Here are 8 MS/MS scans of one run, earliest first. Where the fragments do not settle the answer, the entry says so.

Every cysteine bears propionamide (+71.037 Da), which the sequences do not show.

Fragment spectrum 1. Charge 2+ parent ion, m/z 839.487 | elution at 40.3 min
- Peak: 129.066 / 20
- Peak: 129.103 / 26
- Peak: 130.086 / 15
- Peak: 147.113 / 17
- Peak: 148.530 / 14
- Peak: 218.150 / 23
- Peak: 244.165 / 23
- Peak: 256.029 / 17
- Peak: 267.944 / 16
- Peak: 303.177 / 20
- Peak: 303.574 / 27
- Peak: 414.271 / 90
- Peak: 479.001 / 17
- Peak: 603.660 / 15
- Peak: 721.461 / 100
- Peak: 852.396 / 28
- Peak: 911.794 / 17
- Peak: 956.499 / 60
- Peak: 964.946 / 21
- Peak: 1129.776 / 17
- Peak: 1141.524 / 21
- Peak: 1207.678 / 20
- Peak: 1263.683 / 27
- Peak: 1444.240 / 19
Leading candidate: IAATLKENDPPIPVAK isolated at M+1
Est. probability: 0.90
Calculated mass: 1675.9509 Da | Species: Bos taurus | Precursor neutral mass: 1676.959 Da (M+1 peak)
Fragment ions: 721.461 -> y7, 414.271 -> y4, 956.499 -> b9, 1263.683 -> b12, 129.103 -> y1-H2O, 218.150 -> y2, 1207.678 -> y11, 147.113 -> y1, 130.086 -> y1-NH3

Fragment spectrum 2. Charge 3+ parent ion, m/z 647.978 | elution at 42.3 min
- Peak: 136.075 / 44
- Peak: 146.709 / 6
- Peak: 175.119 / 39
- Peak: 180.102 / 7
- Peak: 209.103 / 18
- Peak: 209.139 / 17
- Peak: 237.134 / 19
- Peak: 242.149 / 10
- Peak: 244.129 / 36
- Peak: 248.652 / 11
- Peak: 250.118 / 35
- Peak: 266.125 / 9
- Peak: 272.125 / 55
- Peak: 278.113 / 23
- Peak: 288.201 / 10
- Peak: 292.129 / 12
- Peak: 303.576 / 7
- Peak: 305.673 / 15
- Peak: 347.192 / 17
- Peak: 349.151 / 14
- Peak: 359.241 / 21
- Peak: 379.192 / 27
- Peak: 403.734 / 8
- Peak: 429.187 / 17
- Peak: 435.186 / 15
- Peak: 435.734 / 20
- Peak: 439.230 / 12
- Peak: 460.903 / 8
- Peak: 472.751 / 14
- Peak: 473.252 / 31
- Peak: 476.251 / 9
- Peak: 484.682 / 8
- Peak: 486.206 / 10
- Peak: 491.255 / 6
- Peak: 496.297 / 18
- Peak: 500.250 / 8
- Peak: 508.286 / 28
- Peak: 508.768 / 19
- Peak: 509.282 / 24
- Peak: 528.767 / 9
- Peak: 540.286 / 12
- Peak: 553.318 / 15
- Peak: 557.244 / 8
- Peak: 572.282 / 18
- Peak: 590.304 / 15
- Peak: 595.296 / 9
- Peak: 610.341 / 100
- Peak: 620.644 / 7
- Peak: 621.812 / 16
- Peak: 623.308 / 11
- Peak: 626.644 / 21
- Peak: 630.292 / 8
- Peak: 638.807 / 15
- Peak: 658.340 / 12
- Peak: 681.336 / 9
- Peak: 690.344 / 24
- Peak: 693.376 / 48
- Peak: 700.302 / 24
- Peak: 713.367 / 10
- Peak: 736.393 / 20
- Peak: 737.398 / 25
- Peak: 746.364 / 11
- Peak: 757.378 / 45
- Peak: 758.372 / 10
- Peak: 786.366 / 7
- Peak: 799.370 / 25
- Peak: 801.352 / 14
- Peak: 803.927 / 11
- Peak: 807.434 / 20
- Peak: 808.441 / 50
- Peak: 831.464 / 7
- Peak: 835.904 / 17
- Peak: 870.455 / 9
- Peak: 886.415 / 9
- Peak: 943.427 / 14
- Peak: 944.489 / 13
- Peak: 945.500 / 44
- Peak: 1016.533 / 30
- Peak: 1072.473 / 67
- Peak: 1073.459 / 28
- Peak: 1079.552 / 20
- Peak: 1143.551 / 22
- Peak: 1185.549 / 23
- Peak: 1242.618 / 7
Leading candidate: (fo)-SGVYQHVSGEIM(ox)GGHAIR
Est. probability: 0.80
Precursor neutral mass: 1940.912 Da
Fragment ions: 610.341 -> y6, 1072.473 -> b10, 272.125 -> b3, 693.376 -> y7-CH4SO, 757.378 -> y7, 136.075 -> immonium Y, 175.119 -> y1, 244.129 -> a3, 379.192 -> y7^2, 799.370 -> b7, 700.302 -> b6, 690.344 -> y13^2, 1185.549 -> b11, 1143.551 -> y11, 626.644 -> p-CH4SO^3, 359.241 -> y3, 1079.552 -> y11-CH4SO, 435.734 -> y8^2, 237.134 -> internal HV, 496.297 -> y4, 572.282 -> y11^2, 209.103 -> internal HA, 347.192 -> y7-CH4SO^2, 835.904 -> y15^2, 209.139 -> internal HV-CO, 429.187 -> internal YQH, 621.812 -> y12^2, 305.673 -> y6^2, 553.318 -> y5, 435.186 -> b4, 943.427 -> b9, 658.340 -> y13-CH4SO^2, 292.129 -> internal YQ, 248.652 -> y4^2, 288.201 -> y2, 886.415 -> b8, 528.767 -> y10^2, 870.455 -> y8, 266.125 -> internal QH, 681.336 -> y13-H2O^2, 403.734 -> y8-CH4SO^2, 500.250 -> y9^2, 1242.618 -> y12, 491.255 -> y9-H2O^2

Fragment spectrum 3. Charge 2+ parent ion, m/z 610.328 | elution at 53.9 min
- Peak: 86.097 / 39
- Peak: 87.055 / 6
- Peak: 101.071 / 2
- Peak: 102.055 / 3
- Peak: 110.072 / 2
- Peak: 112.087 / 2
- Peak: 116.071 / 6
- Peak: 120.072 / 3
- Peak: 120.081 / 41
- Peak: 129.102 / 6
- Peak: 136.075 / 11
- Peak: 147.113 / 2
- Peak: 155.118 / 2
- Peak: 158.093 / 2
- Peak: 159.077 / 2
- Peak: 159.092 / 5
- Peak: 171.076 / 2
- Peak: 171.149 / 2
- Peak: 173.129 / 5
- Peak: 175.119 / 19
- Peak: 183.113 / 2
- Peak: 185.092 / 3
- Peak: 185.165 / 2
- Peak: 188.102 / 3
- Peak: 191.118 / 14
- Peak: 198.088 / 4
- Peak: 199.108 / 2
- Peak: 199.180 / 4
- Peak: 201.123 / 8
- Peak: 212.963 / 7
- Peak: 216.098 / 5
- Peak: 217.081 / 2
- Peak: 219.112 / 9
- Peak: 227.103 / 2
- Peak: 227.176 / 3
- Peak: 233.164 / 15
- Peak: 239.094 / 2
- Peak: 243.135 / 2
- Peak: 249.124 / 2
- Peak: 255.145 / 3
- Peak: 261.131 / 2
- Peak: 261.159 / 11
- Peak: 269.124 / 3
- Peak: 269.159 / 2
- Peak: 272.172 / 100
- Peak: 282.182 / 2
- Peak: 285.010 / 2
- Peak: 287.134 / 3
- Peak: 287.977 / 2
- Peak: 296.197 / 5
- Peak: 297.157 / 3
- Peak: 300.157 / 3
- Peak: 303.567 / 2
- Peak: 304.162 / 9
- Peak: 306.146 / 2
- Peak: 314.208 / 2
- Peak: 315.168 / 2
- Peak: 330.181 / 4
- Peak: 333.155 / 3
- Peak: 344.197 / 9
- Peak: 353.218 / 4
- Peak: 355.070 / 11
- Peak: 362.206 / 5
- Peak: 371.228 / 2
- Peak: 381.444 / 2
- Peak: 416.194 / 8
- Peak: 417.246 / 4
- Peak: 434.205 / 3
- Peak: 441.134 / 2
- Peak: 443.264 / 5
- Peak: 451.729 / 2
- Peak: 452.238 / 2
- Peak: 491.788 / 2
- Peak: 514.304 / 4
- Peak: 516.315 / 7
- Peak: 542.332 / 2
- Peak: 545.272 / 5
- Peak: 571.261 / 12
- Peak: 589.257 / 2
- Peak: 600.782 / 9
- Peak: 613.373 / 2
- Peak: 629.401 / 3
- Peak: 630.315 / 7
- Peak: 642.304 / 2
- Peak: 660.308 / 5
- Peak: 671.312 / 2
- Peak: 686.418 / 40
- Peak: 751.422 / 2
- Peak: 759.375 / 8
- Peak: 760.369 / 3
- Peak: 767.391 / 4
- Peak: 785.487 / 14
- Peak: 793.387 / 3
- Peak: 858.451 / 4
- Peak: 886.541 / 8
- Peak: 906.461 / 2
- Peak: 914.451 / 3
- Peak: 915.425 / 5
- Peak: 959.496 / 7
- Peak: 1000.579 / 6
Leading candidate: LFTVVAW(ox)DPR
Est. probability: 0.75
Precursor neutral mass: 1218.641 Da
Fragment ions: 272.172 -> y2, 120.081 -> immonium F, 86.097 -> immonium L/I, 175.119 -> y1, 233.164 -> a2, 571.261 -> y4-H2O, 261.159 -> b2, 344.197 -> b3-H2O, 759.375 -> y6, 201.123 -> internal TV, 959.496 -> y8, 173.129 -> internal TV-CO, 660.308 -> y5, 362.206 -> b3, 443.264 -> b4-H2O, 159.092 -> immonium W, 545.272 -> y9-NH3^2, 858.451 -> y7, 255.145 -> y2-NH3, 371.228 -> internal TVVA, 183.113 -> internal TV-H2O, 249.124 -> internal FT, 112.087 -> immonium R-NH3, 613.373 -> b6-H2O, 158.093 -> y1-NH3, 542.332 -> b5-H2O, 642.304 -> y5-H2O

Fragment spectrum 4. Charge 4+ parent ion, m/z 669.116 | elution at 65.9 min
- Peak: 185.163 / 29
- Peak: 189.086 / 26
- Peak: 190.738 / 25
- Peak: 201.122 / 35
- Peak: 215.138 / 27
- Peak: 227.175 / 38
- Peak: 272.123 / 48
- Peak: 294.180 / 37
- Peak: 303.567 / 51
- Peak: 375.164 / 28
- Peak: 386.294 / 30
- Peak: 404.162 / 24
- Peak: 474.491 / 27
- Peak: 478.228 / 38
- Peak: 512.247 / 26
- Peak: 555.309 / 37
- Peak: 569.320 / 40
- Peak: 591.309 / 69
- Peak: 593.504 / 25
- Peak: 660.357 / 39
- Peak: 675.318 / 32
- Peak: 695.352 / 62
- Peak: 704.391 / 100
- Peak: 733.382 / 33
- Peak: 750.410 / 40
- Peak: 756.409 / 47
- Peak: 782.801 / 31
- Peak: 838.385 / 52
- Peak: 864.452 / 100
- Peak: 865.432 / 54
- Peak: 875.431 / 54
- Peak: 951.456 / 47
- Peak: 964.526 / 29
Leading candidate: SDKFIIIPLHSLM(ox)PTVNQTQVFK isolated at M+1
Est. probability: 0.75
Could also be: SDKFIIIPLHSLM(ox)PTVN(deam)QTQVFK (0.10)
Species: Bos taurus | Precursor neutral mass: 2672.435 Da (M+1 peak)
Fragment ions, taking the likeliest candidate: 864.452 -> y7, 704.391 -> b6, 591.309 -> b5, 695.352 -> internal PLHSLM(ox), 756.409 -> b13^2, 750.410 -> y6, 478.228 -> b4, 294.180 -> y2, 733.382 -> y6-NH3

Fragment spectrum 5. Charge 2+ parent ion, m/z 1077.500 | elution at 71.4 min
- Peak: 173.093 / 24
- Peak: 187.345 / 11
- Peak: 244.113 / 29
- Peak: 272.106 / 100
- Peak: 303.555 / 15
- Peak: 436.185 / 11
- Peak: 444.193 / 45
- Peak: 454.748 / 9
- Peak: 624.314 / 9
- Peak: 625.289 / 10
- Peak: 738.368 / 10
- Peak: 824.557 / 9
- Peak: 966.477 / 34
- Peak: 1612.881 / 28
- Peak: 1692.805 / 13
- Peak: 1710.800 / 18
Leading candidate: MELLHNIDPNFVDTAPCPG
Est. probability: 0.90
Calculated mass: 2152.9922 Da | Species: Bos taurus | Precursor neutral mass: 2152.985 Da | Peptide ends: one end was not made by the enzyme
Fragment ions: 272.106 -> internal PC, 444.193 -> y4, 966.477 -> b8, 244.113 -> internal PC-CO, 173.093 -> y2, 1710.800 -> b15, 1692.805 -> b15-H2O, 738.368 -> b6, 624.314 -> b5

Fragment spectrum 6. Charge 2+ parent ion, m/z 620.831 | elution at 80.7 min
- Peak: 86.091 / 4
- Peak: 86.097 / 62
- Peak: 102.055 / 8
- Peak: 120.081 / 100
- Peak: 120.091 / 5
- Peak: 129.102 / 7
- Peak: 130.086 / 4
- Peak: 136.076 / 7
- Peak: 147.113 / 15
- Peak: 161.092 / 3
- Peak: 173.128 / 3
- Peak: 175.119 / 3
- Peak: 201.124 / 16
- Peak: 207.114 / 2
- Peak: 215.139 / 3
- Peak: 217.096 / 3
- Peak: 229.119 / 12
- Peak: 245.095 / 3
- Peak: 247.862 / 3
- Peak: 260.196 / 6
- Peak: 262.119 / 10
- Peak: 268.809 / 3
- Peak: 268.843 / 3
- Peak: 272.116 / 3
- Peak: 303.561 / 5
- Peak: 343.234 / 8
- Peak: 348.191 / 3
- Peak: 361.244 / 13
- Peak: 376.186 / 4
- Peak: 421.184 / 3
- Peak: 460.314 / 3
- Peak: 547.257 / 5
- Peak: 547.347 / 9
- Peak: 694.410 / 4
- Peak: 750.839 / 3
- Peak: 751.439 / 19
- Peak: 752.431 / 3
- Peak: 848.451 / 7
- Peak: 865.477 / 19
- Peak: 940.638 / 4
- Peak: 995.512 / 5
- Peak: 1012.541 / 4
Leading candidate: (fo)-SIFNGFSVTLK
Est. probability: 0.85
Calculated mass: 1239.6499 Da | Species: Bos taurus | Precursor neutral mass: 1239.647 Da
Fragment ions: 120.081 -> immonium F, 86.097 -> immonium L/I, 865.477 -> y8, 751.439 -> y7, 201.124 -> a2, 147.113 -> y1, 361.244 -> y3, 229.119 -> b2, 262.119 -> internal FN, 547.347 -> y5, 343.234 -> y3-H2O, 848.451 -> y8-NH3, 129.102 -> y1-H2O, 260.196 -> y2, 547.257 -> b5, 995.512 -> y9-NH3, 130.086 -> y1-NH3, 376.186 -> b3, 694.410 -> y6, 1012.541 -> y9, 348.191 -> a3, 215.139 -> internal TL, 460.314 -> y4

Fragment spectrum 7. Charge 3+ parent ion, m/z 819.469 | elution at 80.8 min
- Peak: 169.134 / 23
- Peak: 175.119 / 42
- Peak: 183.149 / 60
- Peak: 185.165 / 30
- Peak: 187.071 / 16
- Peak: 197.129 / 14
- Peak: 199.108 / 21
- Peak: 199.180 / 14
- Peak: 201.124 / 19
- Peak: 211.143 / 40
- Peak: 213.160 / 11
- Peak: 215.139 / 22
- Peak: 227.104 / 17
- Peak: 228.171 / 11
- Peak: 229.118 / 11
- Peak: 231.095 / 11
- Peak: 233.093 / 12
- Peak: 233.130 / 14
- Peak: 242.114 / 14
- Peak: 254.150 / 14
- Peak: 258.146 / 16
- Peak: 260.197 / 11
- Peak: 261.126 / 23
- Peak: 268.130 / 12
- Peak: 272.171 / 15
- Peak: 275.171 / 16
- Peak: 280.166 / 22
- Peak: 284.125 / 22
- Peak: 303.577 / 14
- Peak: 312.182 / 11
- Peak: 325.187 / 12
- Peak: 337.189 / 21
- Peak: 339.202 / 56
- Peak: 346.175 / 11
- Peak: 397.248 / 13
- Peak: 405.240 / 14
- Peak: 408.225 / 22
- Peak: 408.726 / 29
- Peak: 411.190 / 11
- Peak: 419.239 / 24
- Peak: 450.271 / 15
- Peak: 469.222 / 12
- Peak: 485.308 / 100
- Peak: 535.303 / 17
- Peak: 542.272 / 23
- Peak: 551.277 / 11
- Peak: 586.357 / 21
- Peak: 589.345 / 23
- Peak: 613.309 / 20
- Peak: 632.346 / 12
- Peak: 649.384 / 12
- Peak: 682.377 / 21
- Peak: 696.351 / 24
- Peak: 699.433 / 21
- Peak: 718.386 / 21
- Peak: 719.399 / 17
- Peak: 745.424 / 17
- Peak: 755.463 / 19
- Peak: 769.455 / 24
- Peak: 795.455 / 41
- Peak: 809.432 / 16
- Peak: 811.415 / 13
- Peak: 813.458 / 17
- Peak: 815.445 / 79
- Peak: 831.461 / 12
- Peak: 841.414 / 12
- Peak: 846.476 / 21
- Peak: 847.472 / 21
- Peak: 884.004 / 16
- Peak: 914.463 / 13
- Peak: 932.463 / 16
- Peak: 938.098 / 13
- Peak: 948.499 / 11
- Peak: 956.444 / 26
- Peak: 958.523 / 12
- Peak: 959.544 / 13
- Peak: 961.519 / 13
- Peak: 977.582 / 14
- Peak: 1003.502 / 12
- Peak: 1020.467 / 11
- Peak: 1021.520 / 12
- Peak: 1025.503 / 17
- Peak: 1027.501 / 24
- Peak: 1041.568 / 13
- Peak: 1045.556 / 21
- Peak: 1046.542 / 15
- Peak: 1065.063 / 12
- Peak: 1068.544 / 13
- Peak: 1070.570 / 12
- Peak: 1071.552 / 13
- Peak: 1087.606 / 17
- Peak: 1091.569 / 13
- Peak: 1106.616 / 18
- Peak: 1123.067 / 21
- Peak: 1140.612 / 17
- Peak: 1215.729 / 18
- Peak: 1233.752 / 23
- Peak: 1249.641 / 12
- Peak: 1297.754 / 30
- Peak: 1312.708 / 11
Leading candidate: YSLPTSPSVILPIQIM(ox)LTPLQK isolated at M+1
Est. probability: 0.90
Calculated mass: 2454.3808 Da | Species: Bos taurus | Precursor neutral mass: 2455.385 Da (M+1 peak)
Fragment ions: 485.308 -> y4, 339.202 -> internal PIQ, 1297.754 -> y11, 1233.752 -> y11-CH4SO, 586.357 -> y5, 846.476 -> y7, 1045.556 -> b10, 699.433 -> y6, 1087.606 -> y9, 813.458 -> p-NH3^3, 535.303 -> y9-H2O^2, 275.171 -> y2, 258.146 -> y2-NH3, 932.463 -> b9, 914.463 -> b9-H2O, 397.248 -> internal PSVI, 233.093 -> b2-H2O, 649.384 -> y11^2, 346.175 -> b3-H2O

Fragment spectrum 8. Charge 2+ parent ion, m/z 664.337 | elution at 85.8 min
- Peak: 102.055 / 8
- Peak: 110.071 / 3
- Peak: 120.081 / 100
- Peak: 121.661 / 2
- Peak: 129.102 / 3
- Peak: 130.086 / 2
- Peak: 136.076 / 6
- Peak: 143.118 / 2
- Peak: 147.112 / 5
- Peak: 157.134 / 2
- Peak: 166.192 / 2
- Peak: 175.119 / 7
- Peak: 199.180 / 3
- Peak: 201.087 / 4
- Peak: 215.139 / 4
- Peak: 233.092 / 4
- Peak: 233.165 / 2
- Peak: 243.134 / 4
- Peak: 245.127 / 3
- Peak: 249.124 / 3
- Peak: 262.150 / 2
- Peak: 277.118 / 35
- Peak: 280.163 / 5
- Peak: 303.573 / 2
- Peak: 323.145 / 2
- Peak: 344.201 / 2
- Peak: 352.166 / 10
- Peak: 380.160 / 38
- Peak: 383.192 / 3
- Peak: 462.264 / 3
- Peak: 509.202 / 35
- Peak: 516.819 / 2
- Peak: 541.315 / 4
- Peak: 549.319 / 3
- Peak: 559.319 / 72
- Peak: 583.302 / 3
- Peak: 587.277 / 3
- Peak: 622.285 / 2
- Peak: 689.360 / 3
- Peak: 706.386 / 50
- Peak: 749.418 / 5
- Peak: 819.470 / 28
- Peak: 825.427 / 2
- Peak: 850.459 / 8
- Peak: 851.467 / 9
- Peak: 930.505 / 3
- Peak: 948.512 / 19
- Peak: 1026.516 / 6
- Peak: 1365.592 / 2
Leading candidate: (fo)-GFFELFPSLSR
Est. probability: 0.90
Calculated mass: 1326.6608 Da | Species: Bos taurus | Precursor neutral mass: 1326.659 Da
Fragment ions: 120.081 -> immonium F, 559.319 -> y5, 706.386 -> y6, 380.160 -> b3, 509.202 -> b4, 277.118 -> internal FE, 819.470 -> y7, 948.512 -> y8, 352.166 -> a3, 102.055 -> immonium E, 175.119 -> y1, 280.163 -> y5^2, 215.139 -> internal EL-CO, 243.134 -> internal EL, 233.092 -> b2, 689.360 -> y6-NH3, 462.264 -> y4, 245.127 -> y2-NH3, 249.124 -> internal FE-CO, 930.505 -> y8-H2O, 622.285 -> b5, 262.150 -> y2

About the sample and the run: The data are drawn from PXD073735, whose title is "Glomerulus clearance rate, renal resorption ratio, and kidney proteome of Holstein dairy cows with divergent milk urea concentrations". Organism: Bos taurus. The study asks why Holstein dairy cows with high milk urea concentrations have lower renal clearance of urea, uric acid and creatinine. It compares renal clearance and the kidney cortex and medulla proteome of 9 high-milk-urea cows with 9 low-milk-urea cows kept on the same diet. The sample: strain: German Holstein; material: kidney cortex and medulla; medium: total mixed ration, 15% crude protein. The digestion used trypsin. Data were collected on Q Exactive HF.